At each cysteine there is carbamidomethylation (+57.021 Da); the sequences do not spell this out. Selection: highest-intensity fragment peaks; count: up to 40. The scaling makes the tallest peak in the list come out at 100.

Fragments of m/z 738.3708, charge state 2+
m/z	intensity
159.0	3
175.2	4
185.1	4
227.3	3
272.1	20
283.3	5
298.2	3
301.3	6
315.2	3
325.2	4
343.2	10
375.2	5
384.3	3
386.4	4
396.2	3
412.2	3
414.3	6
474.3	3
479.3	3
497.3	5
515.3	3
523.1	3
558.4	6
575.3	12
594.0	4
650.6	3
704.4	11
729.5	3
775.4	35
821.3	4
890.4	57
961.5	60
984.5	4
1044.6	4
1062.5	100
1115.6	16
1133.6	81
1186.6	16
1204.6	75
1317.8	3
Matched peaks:
175.2 → y1 +R
375.2 → y3 +AE
474.3 → y4 +V
575.3 → y5 +T
704.4 → y6 +E
775.4 → y7 +A
890.4 → y8 +D
961.5 → y9 +A
1062.5 → y10 +T
1133.6 → y11 +A
1204.6 → y12 +A
1317.8 → y13 +I
159.0 → b2 +SA
272.1 → b3 +I
343.2 → b4 +A
414.3 → b5 +A
515.3 → b6 +T
1044.6 → y10-H2O
1115.6 → y11-H2O
1186.6 → y12-H2O
594.0 → y12-H2O^2
325.2 → b4-H2O
396.2 → b5-H2O
497.3 → b6-H2O
984.5 → b11-H2O
315.2 → a4
386.4 → a5
729.5 → p-H2O^2
Rank 1: SAIAATADAETVAER [very strong, 99%]
Molecular formula: C60H102N18O25
Precursor mass error: +0.5 ppm
Bond coverage: 12 of 14
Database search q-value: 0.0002
Order taken from the database: S1-A2, A13-E14

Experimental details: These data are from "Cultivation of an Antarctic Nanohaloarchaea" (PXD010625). Sample conditions: run type: fraction series; organism: Candidatus Nanohaloarchaeum antarcticus with Halorubrum lacusprofundi (enrichment co-culture); material: cells (whole cell protein extract); extract: SDS-PAGE gel slice, in-gel trypsin digest; fraction: gel slice below 52 kDa. The proteins were cleaved with trypsin. Tandem mass spectra were obtained on Orbitrap Fusion Lumos. Fragment masses are of low resolution, good to about 0.5 m/z.